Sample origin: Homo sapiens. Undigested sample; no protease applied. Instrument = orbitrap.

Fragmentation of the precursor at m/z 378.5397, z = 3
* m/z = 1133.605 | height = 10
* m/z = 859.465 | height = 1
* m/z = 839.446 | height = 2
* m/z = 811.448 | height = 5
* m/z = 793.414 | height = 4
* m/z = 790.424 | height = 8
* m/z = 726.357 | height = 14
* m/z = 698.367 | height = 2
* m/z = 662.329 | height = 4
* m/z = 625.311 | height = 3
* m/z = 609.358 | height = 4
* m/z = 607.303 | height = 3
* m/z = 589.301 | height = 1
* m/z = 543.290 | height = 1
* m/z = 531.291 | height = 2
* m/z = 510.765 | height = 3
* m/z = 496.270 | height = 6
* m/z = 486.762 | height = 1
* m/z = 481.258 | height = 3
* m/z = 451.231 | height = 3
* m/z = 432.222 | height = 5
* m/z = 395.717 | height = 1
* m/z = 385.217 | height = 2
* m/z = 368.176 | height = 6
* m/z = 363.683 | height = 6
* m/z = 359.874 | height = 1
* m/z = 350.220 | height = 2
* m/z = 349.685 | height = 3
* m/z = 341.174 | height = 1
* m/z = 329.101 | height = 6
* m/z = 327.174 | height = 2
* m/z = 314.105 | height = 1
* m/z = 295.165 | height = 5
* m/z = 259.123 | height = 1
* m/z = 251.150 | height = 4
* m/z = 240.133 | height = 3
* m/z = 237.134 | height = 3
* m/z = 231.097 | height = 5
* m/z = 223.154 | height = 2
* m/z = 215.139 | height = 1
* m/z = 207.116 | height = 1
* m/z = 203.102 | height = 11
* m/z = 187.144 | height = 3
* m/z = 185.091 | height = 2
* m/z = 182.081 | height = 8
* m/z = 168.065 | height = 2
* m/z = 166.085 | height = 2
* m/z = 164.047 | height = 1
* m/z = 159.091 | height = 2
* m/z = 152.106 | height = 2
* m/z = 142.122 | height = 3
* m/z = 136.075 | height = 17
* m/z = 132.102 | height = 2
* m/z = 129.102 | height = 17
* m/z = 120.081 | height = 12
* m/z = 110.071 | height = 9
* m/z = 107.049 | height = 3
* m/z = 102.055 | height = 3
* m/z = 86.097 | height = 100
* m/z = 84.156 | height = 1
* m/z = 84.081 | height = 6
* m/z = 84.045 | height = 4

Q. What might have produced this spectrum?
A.
1) LTEKMVHIY - 99%

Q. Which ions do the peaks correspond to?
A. {"84.045": "imm(E-H2O)", "84.081": "imm(K-NH3)", "86.097": "imm(L/I)", "102.055": "imm(E)", "110.071": "imm(H)", "136.075": "imm(Y)", "182.081": "y1", "187.144": "a2", "203.102": "TE-CO internal", "215.139": "b2", "223.154": "HI-CO internal", "231.097": "TE internal", "237.134": "VH internal", "251.150": "HI internal", "295.165": "y2", "350.220": "VHI internal", "368.176": "MVH internal", "395.717": "y6 2+", "432.222": "y3", "451.231": "y7-H2O 2+", "481.258": "MVHI internal", "496.270": "KMVH internal", "510.765": "y8 2+", "531.291": "y4", "662.329": "y5", "790.424": "y6", "811.448": "a7", "839.446": "b7", "1133.605": "precursor"}

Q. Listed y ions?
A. y1, y2, y3, y4, y5, y6 and y8.